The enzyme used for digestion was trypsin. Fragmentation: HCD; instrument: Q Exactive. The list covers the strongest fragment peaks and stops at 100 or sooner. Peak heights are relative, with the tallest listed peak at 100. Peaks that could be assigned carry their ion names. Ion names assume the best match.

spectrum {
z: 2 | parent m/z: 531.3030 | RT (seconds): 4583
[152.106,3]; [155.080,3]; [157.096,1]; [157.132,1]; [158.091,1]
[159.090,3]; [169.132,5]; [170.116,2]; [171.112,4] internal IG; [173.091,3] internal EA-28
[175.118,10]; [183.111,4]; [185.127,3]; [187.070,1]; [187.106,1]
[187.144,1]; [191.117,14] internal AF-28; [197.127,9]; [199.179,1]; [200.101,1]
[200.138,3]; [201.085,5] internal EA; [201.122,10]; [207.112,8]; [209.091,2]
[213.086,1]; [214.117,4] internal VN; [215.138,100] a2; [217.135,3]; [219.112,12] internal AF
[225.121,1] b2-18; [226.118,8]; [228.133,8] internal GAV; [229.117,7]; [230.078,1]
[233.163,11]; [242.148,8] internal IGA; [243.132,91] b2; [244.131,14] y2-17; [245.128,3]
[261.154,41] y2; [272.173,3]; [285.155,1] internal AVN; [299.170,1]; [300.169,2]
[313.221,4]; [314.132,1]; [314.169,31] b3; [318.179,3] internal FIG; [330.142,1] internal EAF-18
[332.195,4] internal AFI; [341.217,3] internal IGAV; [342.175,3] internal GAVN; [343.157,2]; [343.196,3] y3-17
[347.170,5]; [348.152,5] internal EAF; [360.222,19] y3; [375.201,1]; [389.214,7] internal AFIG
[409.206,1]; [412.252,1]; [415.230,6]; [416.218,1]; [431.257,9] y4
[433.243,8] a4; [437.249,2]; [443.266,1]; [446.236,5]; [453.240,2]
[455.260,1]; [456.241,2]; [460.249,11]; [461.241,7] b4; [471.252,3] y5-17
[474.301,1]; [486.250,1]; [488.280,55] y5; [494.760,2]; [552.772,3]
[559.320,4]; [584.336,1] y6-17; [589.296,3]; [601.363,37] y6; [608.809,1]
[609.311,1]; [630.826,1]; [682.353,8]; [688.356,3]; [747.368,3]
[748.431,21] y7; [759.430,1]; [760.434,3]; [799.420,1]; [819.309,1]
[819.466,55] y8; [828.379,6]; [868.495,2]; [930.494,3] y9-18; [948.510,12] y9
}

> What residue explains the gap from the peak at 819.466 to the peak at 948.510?
The distance between the peaks is 129.044, which fits the residue mass of glutamate (E), 129.043.

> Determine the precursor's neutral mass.
Using (m/z − 1.00728) × 2, the mass is 1060.591 Da.

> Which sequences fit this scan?
LEAFIGAVNK
Confidence: confident, 99%

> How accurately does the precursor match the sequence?
m/z calculated: 531.3031. Resulting error: -0.2 ppm.

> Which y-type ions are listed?
y2, y3, y4, y5, y6, y7, y8 and y9.

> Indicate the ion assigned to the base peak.
mz=215.138; ion=a2; description=the first 2 residues (LE), charge 1+, minus CO

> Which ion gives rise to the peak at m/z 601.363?
The signal at m/z 601.363 is annotated y6: the last 6 residues (IGAVNK), charge 1+.